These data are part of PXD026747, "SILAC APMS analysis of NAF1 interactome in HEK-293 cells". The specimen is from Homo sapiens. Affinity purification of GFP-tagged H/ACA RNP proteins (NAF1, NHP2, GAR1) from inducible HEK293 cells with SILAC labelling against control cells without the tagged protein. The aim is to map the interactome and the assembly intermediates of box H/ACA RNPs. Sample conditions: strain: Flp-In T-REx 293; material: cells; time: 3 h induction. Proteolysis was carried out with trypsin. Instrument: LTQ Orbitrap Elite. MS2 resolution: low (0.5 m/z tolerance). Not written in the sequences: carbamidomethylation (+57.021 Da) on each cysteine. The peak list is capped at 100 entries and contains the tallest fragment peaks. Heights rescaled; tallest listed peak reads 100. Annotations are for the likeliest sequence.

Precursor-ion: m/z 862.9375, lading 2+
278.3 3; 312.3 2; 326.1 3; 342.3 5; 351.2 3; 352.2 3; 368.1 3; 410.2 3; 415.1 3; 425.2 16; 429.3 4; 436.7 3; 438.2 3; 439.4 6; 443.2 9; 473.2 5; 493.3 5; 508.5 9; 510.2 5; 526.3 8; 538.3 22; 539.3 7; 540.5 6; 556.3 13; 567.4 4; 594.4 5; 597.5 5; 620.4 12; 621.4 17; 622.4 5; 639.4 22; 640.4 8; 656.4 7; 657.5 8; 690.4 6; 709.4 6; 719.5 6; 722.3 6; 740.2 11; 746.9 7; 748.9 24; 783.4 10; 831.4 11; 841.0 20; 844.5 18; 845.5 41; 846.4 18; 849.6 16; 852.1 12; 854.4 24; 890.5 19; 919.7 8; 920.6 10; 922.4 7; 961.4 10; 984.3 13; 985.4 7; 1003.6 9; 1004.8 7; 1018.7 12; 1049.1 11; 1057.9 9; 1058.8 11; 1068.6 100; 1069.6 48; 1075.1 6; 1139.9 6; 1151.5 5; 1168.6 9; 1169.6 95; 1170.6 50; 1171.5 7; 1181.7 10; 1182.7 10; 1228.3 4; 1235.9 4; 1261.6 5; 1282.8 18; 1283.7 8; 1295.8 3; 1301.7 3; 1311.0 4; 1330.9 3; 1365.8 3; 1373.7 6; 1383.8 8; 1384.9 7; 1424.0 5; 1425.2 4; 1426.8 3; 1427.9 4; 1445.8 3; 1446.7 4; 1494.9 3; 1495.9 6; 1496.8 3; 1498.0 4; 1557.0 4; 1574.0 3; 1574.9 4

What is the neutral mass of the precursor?
1723.860 Da, calculated as (m/z − 1.00728) × 2.

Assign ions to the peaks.
y5+ 709.4
y8+ +PDF 1068.6
y9+ +T 1169.6
y10+ +I 1282.8
y11+ +T 1383.8
y12++ +L 748.9
b3+ +VEL 342.3
b4+ +T 443.2
b5+ +I 556.3
b6+ +T 657.5
b11+ 1330.9
b12+ +D 1445.8
b13+ +E 1574.9
y9-H2O+ 1151.5
y11-H2O+ 1365.8
y12-H2O++ 740.2
b4-H2O+ 425.2
b5-H2O+ 538.3
b6-H2O+ 639.4
b5-H2O+ M+1 539.3
b6-H2O+ M+1 640.4
y8+ M+1 1069.6
y9+ M+1 1170.6
y10+ M+1 1283.7
y11+ M+1 1384.9
b12+ M+1 1446.7

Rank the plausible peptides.
VELTITPDFQWDEK(+4)
Est. probability: 99%

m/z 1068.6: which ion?
Identity of m/z 1068.6: y8+ - the last 8 residues (PDFQWDEK), charge 1+.